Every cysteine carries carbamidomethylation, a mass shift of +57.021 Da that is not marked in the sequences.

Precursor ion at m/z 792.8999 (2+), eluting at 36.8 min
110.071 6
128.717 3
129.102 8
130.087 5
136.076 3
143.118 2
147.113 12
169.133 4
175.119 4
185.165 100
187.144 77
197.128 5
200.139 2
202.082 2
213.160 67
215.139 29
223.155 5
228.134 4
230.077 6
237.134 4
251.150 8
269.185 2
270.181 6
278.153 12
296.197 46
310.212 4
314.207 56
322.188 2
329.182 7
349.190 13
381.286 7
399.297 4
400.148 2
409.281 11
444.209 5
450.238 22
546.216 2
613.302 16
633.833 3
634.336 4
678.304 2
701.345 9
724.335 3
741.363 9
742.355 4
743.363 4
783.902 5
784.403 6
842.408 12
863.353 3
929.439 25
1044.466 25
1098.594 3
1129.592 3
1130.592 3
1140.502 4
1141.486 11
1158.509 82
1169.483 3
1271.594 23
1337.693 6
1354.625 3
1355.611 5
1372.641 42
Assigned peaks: 147.113 is y1+, 278.153 is y2+, 349.190 is y3+, 450.238 is y4+, 613.302 is y5+, 741.363 is y6+, 842.408 is y7+, 929.439 is y8+, 1044.466 is y9+, 1158.509 is y10+, 1271.594 is y11+, 1372.641 is y12+, 743.363 is y13++, 213.160 is b2+, 314.207 is b3+, 129.102 is y1-H2O+, 130.087 is y1-NH3+, 724.335 is y6-NH3+, 1140.502 is y10-H2O+, 1141.486 is y10-NH3+, 1354.625 is y12-H2O+, 1355.611 is y12-NH3+, 678.304 is y12-NH3++, 296.197 is b3-H2O+, 409.281 is b4-H2O+, 185.165 is a2+, 783.902 is parent-H2O++, 187.144 is int(IT-CO), 197.128 is int(IT-H2O), 200.139 is int(IN-CO), 202.082 is int(ND-CO), 215.139 is int(IT), 228.134 is int(IN), 230.077 is int(ND), 329.182 is int(TIN), 444.209 is int(TIND), 136.076 is Y immonium, 784.403 is parent-H2O++ isotope
Interpretation: VITINDSTQYTAMK
Chance of being right: 99%
Modified residues: none; Theoretical neutral mass: 1583.7865 Da; Matched intensity: 88%; Backbone bonds with an ion: 13 of 13; Taxon: Psylliodes chrysocephalus

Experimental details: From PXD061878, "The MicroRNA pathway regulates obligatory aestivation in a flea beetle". The analysed material came from Psylliodes chrysocephalus. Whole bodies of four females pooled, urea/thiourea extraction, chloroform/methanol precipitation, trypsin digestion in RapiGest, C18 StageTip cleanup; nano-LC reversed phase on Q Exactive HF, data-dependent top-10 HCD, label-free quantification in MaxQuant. For digestion, trypsin was used. Ion dissociation was performed by HCD.